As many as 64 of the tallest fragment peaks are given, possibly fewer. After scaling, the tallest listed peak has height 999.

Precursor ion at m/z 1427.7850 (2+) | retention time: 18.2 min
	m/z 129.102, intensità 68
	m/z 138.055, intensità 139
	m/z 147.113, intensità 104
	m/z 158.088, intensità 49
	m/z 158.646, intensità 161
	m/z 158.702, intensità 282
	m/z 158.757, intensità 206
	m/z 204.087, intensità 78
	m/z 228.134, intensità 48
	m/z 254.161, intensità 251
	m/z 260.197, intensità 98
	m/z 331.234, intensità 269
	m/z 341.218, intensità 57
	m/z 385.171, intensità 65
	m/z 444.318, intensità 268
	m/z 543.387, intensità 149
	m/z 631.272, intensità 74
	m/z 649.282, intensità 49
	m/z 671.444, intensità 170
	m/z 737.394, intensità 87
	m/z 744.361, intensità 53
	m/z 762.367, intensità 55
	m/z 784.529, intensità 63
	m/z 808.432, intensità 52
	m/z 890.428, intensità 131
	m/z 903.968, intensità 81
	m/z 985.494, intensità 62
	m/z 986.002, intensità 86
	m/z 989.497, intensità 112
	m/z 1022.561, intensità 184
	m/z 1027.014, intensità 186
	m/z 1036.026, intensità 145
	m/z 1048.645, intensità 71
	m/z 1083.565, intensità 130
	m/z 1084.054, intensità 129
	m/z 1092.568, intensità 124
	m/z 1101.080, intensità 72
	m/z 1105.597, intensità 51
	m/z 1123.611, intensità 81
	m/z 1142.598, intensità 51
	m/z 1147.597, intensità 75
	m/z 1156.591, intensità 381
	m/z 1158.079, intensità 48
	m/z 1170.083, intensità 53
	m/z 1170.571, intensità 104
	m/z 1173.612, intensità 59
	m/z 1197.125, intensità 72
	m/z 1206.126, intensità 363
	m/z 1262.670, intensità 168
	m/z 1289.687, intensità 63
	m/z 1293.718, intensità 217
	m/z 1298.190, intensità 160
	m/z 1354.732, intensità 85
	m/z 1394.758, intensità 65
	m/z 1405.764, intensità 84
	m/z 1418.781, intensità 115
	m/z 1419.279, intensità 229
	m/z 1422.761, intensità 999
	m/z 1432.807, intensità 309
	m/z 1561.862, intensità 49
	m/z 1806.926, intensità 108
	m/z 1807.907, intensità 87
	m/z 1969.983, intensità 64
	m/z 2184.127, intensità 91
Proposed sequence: PRPGVTEATITGLEPGTEYTIQVIALK
P(correct): 99%
Mods: none
Formula: C128H212N32O41
Share of listed intensity explained: 77%
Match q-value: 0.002
Observed mass: 2853.555 Da
Fragment ions:
129.102  y1-H2O
147.113  y1
228.134  int(QV)
254.161  b2
260.197  y2
331.234  y3
341.218  int(IQV)
385.171  int(EPGT)
444.318  y4
543.387  y5
649.282  int(PGTEYT)
671.444  y6
737.394  b7
784.529  y7
808.432  b8
903.968  b18²⁺
985.494  b19²⁺
986.002  b19²⁺+i
1022.561  b10
1027.014  b20-H2O²⁺
1036.026  b20²⁺
1048.645  y9
1083.565  b21-H2O²⁺
1084.054  b21-NH3²⁺
1092.568  b21²⁺
1105.597  b11-H2O
1123.611  b11
1147.597  b22-H2O²⁺
1156.591  b22²⁺
1197.125  b23-H2O²⁺
1206.126  b23²⁺
1262.670  b24²⁺
1293.718  b13
1298.190  b25²⁺
1354.732  b26²⁺
1394.758  a14
1418.781  prec-H2O²⁺
1419.279  prec-NH3²⁺
1422.761  b14
1432.807  y13
1806.926  b18
1969.983  b19
2184.127  b21

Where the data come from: Experimental condition: strain: H9c2. The protein sample was treated with trypsin for digestion. These are HCD spectra.